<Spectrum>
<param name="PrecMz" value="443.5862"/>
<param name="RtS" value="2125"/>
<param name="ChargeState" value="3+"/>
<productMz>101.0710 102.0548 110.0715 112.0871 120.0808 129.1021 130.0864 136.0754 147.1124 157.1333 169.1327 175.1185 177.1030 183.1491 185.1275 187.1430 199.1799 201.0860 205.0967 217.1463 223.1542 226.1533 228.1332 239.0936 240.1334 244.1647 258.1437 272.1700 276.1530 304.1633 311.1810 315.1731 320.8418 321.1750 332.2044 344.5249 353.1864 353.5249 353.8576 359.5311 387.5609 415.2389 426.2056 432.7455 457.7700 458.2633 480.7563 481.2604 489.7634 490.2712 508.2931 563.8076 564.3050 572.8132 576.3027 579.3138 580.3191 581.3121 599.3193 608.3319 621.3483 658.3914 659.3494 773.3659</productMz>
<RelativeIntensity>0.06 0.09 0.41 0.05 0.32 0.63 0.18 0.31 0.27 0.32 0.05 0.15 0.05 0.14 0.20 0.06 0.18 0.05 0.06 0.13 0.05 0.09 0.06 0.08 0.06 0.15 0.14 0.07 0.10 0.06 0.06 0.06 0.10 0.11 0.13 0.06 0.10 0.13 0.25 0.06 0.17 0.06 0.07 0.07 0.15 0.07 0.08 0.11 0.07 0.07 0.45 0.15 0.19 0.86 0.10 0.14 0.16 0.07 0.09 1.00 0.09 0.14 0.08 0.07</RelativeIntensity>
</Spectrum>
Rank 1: LAETYLHRIGR
Reliability: 99%
Next best: n/a
PTMs: none
Error: +0.5 ppm
Share of listed intensity explained: 44%
Bonds covered: 5 of 10
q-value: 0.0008
Precursor neutral mass: 1327.737 Da
Order taken from the database: Y5-G10
Interpreted peaks: 102.05 (imm. E), 110.07 (imm. H), 112.09 (imm. R-NH3), 136.08 (imm. Y), 157.13 (a2), 175.12 (y1), 185.13 (b2), 201.09 (AE internal), 311.18 (y5-NH3++), 457.77 (y7++), 508.29 (y8++), 563.81 (y9-H2O++), 564.31 (y9-NH3++), 572.81 (y9++), 608.33 (y10++)

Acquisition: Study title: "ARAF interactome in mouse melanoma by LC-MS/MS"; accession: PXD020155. This sample is of Mus musculus origin. Recorded for this sample: strain: NRAS-mutated mouse melanoma cells; material: cultured melanoma cells; medium: HAM F-12 with 10% fetal bovine serum; extract: anti-ARAF immunoprecipitation, on-bead tryptic digest. Proteolysis: trypsin. Which instrument and fragmentation? Q Exactive HF-X and HCD.